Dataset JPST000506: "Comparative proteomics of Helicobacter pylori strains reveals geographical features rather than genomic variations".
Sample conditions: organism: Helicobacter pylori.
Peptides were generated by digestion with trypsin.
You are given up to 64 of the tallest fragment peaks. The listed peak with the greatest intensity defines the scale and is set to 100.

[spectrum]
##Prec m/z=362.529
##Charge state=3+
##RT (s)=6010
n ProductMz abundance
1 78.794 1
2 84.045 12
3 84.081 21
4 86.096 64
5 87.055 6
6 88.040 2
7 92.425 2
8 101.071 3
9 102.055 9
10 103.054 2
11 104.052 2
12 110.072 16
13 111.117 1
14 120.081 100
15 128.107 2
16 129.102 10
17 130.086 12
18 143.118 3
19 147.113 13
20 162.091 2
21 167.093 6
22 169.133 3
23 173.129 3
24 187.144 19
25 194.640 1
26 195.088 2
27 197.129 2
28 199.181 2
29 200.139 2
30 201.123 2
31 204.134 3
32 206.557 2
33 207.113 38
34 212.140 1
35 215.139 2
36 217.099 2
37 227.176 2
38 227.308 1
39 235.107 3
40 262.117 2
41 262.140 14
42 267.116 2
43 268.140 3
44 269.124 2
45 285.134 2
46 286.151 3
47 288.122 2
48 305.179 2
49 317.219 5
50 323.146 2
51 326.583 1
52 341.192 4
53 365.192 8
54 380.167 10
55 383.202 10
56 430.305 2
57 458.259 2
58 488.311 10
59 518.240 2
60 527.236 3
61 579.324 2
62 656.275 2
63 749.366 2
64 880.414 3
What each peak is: 147.113 [y1] | 317.219 [y3] | 430.305 [y4] | 195.088 [b1] | 323.146 [b2] | 380.167 [b3] | 527.236 [b4] | 656.275 [b5] | 129.102 [y1-H2O] | 130.086 [y1-NH3] | 167.093 [a1] | 84.045 [Imm-E-H2O] | 84.081 [Imm-K-NH3] | 86.096 [Imm-L/I] | 101.071 [Imm-Q] | 102.055 [Imm-E] | 110.072 [Imm-H] | 120.081 [Imm-F]
Sequence: [Carbamidomethyl]-HQGFEIGLK (prob. 60%) or H[Carbamidomethyl]QGFEIGLK (prob. 10%)
Positional isomers that this scan does not fully resolve.
Measured neutral mass: 1084.565 Da